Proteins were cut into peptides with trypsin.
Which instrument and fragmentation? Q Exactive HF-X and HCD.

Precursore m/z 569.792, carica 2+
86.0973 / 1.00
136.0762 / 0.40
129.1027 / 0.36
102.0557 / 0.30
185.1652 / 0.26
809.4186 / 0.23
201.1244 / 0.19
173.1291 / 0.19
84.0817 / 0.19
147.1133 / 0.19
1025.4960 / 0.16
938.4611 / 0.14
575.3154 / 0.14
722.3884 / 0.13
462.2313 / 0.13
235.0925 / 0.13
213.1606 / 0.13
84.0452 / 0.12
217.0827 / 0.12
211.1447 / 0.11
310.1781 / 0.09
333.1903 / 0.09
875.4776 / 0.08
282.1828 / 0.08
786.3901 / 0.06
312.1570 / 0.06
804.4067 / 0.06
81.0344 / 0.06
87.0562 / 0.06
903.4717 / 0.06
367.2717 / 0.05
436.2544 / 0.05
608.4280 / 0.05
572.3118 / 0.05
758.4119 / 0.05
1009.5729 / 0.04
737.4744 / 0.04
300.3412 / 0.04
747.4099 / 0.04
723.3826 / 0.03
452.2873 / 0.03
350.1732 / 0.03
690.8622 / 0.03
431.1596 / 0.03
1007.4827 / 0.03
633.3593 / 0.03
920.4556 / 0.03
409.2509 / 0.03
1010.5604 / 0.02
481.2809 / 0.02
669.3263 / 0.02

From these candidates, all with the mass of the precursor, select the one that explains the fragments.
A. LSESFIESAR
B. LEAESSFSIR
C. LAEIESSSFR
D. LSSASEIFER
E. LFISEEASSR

Answer: A (LSESFIESAR).

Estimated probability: 0.99
Peak labels: imm(L/I) = 86.0973; imm(E) = 102.0557; y7 = 809.4186; b2 = 201.1244; a2 = 173.1291; y9 = 1025.4960; y8 = 938.4611; y5 = 575.3154; y6 = 722.3884; y4 = 462.2313; imm(E-H2O) = 84.0452; int. SE = 217.0827; y3 = 333.1903; b3-H2O = 312.1570; y9-H2O = 1007.4827; y8-H2O = 920.4556